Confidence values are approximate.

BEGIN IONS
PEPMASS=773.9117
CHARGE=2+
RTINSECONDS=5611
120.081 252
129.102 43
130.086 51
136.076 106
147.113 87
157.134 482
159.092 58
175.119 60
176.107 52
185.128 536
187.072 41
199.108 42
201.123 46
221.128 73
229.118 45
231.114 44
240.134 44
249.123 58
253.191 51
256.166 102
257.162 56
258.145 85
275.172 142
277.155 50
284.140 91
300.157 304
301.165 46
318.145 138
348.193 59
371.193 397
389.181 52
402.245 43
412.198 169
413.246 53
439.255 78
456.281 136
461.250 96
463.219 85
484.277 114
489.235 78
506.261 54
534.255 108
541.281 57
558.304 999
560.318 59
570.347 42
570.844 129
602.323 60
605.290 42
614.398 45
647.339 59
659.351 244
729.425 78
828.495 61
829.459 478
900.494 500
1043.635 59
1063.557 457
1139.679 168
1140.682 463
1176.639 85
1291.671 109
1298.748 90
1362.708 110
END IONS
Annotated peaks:
m/z 147.11: y1 +K
m/z 275.17: y2 +Q
m/z 461.25: y3 +W
m/z 558.30: y4 +P
m/z 659.35: y5 +T
m/z 829.46: y7 +GL
m/z 900.49: y8 +A
m/z 1063.56: y9 +Y
m/z 1176.64: y10 +L
m/z 1291.67: y11 +D
m/z 1362.71: y12 +A
m/z 185.13: b2 +AL
m/z 256.17: b3 +A
m/z 371.19: b4 +D
m/z 484.28: b5 +L
m/z 647.34: b6 +Y
m/z 129.10: y1-H2O
m/z 130.09: y1-NH3
m/z 257.16: y2-H2O
m/z 258.15: y2-NH3
m/z 541.28: y4-NH3
m/z 157.13: a2
m/z 456.28: a5
m/z 187.07: internal AD
m/z 199.11: internal TP
m/z 201.12: internal DL-CO
m/z 229.12: internal DL
m/z 277.16: internal LY
m/z 284.14: internal PW
m/z 300.16: internal LAD
m/z 348.19: internal LYA
m/z 412.20: internal PWQ
m/z 463.22: internal ADLY
m/z 136.08: immonium Y
m/z 159.09: immonium W
Ranking:
1. ALADLYAGLTPWQK (prob. 0.90)
Modified residues: none
Calculated mass: 1545.8191 Da
Precursor mass error: -6.6 ppm
Cleavages seen: 11 of 13
Protein: Acetyl-coenzyme A carboxylase carboxyl transferase subunit alpha (accA, A0ABX6EEH4)
Precursor neutral mass: 1545.809 Da

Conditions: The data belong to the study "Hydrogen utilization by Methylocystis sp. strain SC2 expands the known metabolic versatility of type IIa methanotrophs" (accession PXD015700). The sample analysed here came from Methylocystis hydrogenophila. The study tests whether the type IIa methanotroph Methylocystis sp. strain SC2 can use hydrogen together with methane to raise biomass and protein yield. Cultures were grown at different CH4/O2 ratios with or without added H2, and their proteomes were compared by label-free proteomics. Digestion was done with trypsin. MS used: Q Exactive.